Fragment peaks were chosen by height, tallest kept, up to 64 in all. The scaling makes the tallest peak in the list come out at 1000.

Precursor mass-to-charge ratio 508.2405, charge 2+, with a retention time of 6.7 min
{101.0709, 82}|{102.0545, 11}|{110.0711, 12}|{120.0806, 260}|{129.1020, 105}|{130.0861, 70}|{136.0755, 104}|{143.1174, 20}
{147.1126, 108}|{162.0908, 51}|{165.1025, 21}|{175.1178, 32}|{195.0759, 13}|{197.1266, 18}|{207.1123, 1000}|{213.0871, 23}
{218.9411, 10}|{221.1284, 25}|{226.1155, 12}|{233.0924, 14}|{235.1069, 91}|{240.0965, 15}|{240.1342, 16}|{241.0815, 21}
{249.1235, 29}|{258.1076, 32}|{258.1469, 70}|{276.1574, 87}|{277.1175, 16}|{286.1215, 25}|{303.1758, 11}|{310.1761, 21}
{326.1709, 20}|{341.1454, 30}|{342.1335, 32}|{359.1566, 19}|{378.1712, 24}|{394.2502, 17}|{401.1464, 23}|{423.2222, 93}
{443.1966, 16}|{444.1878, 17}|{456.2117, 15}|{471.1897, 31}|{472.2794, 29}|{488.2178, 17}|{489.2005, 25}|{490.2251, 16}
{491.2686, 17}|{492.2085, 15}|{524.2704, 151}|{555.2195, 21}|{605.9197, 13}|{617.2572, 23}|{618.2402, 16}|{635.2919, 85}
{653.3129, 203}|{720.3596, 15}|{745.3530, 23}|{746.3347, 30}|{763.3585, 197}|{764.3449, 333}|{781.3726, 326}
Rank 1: SFQETFEK, probability 0.99
Molecular formula: C46H66N10O16; Precursor error: +0.6 ppm; Bonds covered: 6 of 7; Precursor neutral mass: 1014.466 Da
Labelled peaks: 101.0709 Q immonium; 102.0545 E immonium; 120.0806 F immonium; 129.1020 y1-H2O; 130.0861 y1-NH3; 147.1126 y1; 207.1123 a2; 221.1284 int. TF-CO; 235.1069 b2; 240.0965 int. QE-H2O; 249.1235 int. TF; 258.1076 int. QE; 258.1469 y2-H2O; 276.1574 y2; 277.1175 int. FE; 341.1454 int. QET-H2O; 359.1566 int. QET; 423.2222 y3; 456.2117 y7-NH3²⁺; 492.2085 b4; 524.2704 y4; 653.3129 y5; 763.3585 y6-H2O; 764.3449 y6-NH3; 781.3726 y6

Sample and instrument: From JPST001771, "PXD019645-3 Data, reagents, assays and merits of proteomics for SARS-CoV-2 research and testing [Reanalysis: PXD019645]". Conditions of this sample: material: cells. Protease for the digest: trypsin. MS instrument: Orbitrap Fusion Lumos.